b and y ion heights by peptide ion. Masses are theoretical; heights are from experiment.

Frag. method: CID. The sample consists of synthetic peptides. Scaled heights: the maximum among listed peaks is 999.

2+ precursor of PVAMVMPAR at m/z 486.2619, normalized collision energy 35
175.119 = 30 "y1", 197.128 = 250 "b2", 268.166 = 180 "b3", 343.209 = 180 "y3", 352.683 = 20 "y6^2", 388.201 = 20 "y7^2",
399.206 = 230 "b4", 437.736 = 20 "y8^2", 474.249 = 410 "y4", 498.274 = 170 "b5", 573.318 = 380 "y5", 629.315 = 190 "b6",
704.358 = 250 "y6", 726.368 = 20 "b7", 775.395 = 999 "y7", 797.405 = 20 "b8", 874.464 = 50 "y8"

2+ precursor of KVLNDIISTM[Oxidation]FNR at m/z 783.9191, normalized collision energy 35
341.255 = 100 "b3", 436.230 = 100 "y3", 455.298 = 50 "b4", 570.325 = 350 "b5", 583.266 = 100 "y4", 683.409 = 350 "b6",
684.313 = 300 "y5", 719.872 = 50 "y12^2", 771.345 = 849 "y6", 796.493 = 250 "b7", 883.525 = 100 "b8", 884.429 = 999 "y7",
984.572 = 50 "b9", 997.514 = 599 "y8", 1112.541 = 300 "y9", 1226.583 = 350 "y10", 1339.667 = 500 "y11", 1438.736 = 200 "y12"

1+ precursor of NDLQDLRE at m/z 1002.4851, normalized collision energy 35
343.161 = 10 "b3", 417.246 = 370 "y3", 532.273 = 10 "y4", 773.415 = 999 "y6", 855.432 = 100 "b7", 888.442 = 10 "y7"

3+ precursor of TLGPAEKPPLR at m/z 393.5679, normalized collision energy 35
215.139 = 120 "b2", 241.658 = 20 "y4^2", 454.272 = 30 "y8^2", 482.309 = 999 "y4", 539.324 = 90 "y10^2"

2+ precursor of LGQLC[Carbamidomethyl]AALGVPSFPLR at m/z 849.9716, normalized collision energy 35
385.256 = 80 "y3", 412.255 = 30 "b4", 532.324 = 20 "y4", 572.286 = 20 "b5", 643.323 = 60 "b6", 644.348 = 40 "y12^2",
700.890 = 10 "y13^2", 714.360 = 90 "b7", 716.409 = 999 "y6", 815.477 = 110 "y7", 827.444 = 190 "b8", 872.499 = 240 "y8",
884.466 = 70 "b9", 983.534 = 549 "b10", 985.583 = 160 "y9", 1056.620 = 70 "y10", 1127.657 = 30 "y11", 1167.619 = 10 "b12",
1287.688 = 30 "y12", 1314.688 = 60 "b13", 1400.772 = 60 "y13", 1524.824 = 10 "b15"

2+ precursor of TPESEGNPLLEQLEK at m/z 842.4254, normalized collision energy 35
276.155 = 20 "y2", 328.150 = 40 "b3", 389.239 = 40 "y3", 415.182 = 30 "b4", 517.298 = 120 "y4", 544.225 = 70 "b5",
601.246 = 30 "b6", 646.341 = 270 "y5", 678.854 = 40 "y12^2", 715.289 = 190 "b7", 743.375 = 30 "y13^2", 759.425 = 180 "y6",
791.902 = 250 "y14^2", 812.342 = 20 "b8", 872.509 = 40 "y7", 925.426 = 60 "b9", 969.562 = 999 "y8", 1038.510 = 100 "b10",
1083.604 = 130 "y9", 1140.626 = 460 "y10", 1167.553 = 100 "b11", 1269.668 = 140 "y11", 1295.611 = 50 "b12", 1356.701 = 240 "y12",
1408.695 = 50 "b13", 1485.743 = 80 "y13", 1537.738 = 60 "b14"

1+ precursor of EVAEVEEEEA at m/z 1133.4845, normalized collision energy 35
429.198 = 40 "b4", 528.266 = 70 "b5", 606.225 = 40 "y5", 657.309 = 170 "b6", 705.294 = 40 "y6", 786.352 = 250 "b7",
905.373 = 70 "y8", 915.394 = 639 "b8", 1044.437 = 999 "b9"

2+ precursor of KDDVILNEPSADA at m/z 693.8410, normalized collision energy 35
205.082 = 20 "y2", 244.129 = 30 "b2", 359.156 = 30 "b3", 363.151 = 20 "y4", 399.721 = 10 "b7^2", 458.225 = 140 "b4",
460.204 = 480 "y5", 464.243 = 20 "b8^2", 512.769 = 30 "b9^2", 556.285 = 120 "b10^2", 571.309 = 440 "b5", 589.246 = 360 "y6",
591.804 = 130 "b11^2", 649.317 = 999 "b12^2", 684.393 = 370 "b6", 703.289 = 70 "y7", 798.436 = 240 "b7", 816.373 = 380 "y8",
927.478 = 430 "b8", 929.457 = 220 "y9", 1028.526 = 30 "y10", 1111.563 = 40 "b10", 1182.600 = 100 "b11", 1297.627 = 40 "b12"

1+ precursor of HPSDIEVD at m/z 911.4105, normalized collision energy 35
322.151 = 20 "b3", 362.156 = 20 "y3", 437.178 = 30 "b4", 475.240 = 20 "y4", 550.262 = 110 "b5", 677.299 = 220 "y6",
679.305 = 220 "b6", 774.352 = 779 "y7", 778.373 = 999 "b7"

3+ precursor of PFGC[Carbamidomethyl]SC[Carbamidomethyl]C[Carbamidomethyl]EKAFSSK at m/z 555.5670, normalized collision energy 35
245.128 = 50 "b2", 302.150 = 10 "b3", 321.177 = 20 "y3", 462.181 = 10 "b4", 468.245 = 20 "y4", 539.282 = 40 "y5",
599.228 = 10 "b10^2", 602.260 = 60 "y10^2", 667.377 = 20 "y6", 672.762 = 10 "b11^2", 682.276 = 40 "y11^2", 710.786 = 999 "y12^2",
759.794 = 10 "b13^2", 784.321 = 519 "y13^2", 796.420 = 10 "y7", 956.451 = 10 "y8", 998.316 = 10 "b8"